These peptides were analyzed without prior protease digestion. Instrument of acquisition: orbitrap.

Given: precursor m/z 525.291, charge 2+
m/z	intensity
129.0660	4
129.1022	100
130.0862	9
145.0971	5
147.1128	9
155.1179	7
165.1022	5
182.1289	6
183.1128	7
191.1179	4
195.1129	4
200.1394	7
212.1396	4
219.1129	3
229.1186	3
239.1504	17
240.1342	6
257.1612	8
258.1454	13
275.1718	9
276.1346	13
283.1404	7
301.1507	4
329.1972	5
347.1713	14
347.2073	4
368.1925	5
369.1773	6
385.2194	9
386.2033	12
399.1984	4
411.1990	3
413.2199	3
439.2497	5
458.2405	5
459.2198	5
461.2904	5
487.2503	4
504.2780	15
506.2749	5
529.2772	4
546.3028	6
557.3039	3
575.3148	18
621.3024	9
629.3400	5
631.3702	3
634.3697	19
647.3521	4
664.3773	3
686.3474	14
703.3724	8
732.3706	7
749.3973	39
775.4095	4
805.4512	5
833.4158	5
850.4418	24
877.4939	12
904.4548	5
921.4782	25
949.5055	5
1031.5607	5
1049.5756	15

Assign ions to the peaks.
y1+ +K 147.1128, y2+ +Q 275.1718, y4+ +TQ 504.2780, y5+ +A 575.3148, y6+ +Q 703.3724, y7+ +F 850.4418, y8+ +A 921.4782, b2+ +KA 200.1394, b3+ +F 347.2073, b5+ +QA 546.3028, b6+ +T 647.3521, b7+ +Q 775.4095, y1-H2O+ 129.1022, y1-NH3+ 130.0862, y2-H2O+ 257.1612, y2-NH3+ 258.1454, y3-H2O+ 385.2194, y3-NH3+ 386.2033, y4-NH3+ 487.2503, y5-H2O+ 557.3039, y6-NH3+ 686.3474, y7-NH3+ 833.4158, y8-NH3+ 904.4548, b2-H2O+ 182.1289, b2-NH3+ 183.1128, b3-H2O+ 329.1972, b4-NH3+ 458.2405, b5-NH3+ 529.2772, b6-H2O+ 629.3400, parent+ 1049.5756, internal QAT-H2O 283.1404, internal QAT 301.1507, internal AFQ 347.1713

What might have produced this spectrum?
KAFQATQQK
Confidence: 0.99

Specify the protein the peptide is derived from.
Histone-lysine N-methyltransferase SETD7 (SETD7, Q8WTS6), residues 358 to 366.